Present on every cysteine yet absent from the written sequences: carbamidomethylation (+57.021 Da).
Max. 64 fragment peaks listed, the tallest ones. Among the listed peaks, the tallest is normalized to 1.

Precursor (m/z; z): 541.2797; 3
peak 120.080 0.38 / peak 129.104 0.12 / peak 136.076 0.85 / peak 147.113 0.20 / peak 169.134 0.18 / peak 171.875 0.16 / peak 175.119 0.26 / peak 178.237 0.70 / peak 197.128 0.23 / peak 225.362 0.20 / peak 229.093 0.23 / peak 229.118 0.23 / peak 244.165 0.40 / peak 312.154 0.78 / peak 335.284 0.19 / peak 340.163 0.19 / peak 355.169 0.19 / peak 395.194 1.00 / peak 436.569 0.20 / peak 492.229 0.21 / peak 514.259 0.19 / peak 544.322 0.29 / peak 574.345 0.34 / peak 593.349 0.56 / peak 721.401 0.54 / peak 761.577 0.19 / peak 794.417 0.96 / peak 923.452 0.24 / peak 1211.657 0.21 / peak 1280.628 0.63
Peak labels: imm. Y = 136.076, y1 = 175.119, b2 = 229.118, y4 = 544.322, y6 = 794.417, y7 = 923.452, y10 = 1280.628
Rank 1: IDLPPYESYQQLR, probability 99%
Modifications: none | Precursor mass error: +1.5 ppm | Matched intensity: 31% | Stretches of unproven order: I1-D2, P4-Y6, S8-Y9, Q10-L12

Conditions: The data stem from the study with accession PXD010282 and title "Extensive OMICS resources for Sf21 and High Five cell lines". The study covers Spodoptera frugiperda and Trichoplusia ni. Experimental condition: strain: High Five; material: cells; extract: tryptic peptides, high pH reversed-phase prefractionated; method: MaxQuant Andromeda peak list, HCD FTMS. Digested with trypsin. Multiply charged fragments may be listed at their singly charged m/z, since the data were charge-deconvoluted.